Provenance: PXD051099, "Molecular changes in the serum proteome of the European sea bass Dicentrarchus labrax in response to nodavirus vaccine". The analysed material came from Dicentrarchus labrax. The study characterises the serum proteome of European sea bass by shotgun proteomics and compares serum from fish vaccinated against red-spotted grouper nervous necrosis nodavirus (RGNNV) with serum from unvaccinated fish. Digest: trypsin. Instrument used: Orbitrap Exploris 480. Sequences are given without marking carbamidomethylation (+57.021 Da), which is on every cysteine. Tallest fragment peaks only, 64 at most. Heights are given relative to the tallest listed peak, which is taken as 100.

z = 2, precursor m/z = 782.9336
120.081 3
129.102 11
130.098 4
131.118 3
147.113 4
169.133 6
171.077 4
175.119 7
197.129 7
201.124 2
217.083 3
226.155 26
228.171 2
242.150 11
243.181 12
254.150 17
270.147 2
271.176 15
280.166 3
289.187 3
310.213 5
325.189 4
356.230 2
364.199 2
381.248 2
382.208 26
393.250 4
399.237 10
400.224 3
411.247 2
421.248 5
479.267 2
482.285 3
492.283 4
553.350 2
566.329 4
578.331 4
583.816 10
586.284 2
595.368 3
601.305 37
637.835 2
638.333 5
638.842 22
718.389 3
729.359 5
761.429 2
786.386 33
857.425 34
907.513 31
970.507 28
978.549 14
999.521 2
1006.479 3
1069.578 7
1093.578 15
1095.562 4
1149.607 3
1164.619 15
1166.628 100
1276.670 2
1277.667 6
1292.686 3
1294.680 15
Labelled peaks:
| m/z | ion |
|---|---|
| 130.10 | a1 |
| 169.13 | PV-CO internal |
| 175.12 | y1 |
| 197.13 | PV internal |
| 242.15 | IQ internal |
| 243.18 | a2 |
| 254.15 | b2-NH3 |
| 271.18 | b2 |
| 310.21 | PVL internal |
| 325.19 | QPV internal |
| 381.25 | PVLA internal |
| 382.21 | b3-NH3 |
| 399.24 | b3 |
| 479.27 | b4-NH3 |
| 566.33 | PVLAGQ internal |
| 578.33 | b5-NH3 |
| 583.82 | y12++ |
| 601.31 | y6 |
| 638.84 | y13-H2O++ |
| 729.36 | y7 |
| 786.39 | y8 |
| 857.43 | y9 |
| 970.51 | y10 |
| 1069.58 | y11 |
| 1149.61 | y12-NH3 |
| 1166.63 | y12 |
| 1276.67 | y13-H2O |
| 1277.67 | y13-NH3 |
| 1294.68 | y13 |
Peptide call: R(cit)IQPVLAGQPGQSGR
Match confidence: 0.90
Modified residues: citrullination on R1
Chemical formula: C66H113N23O21
Precursor error: +2.9 ppm
Bonds covered: 9 of 14
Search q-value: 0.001
Precursor neutral mass: 1563.853 Da
Order taken from the database: R1-I2, P10-G14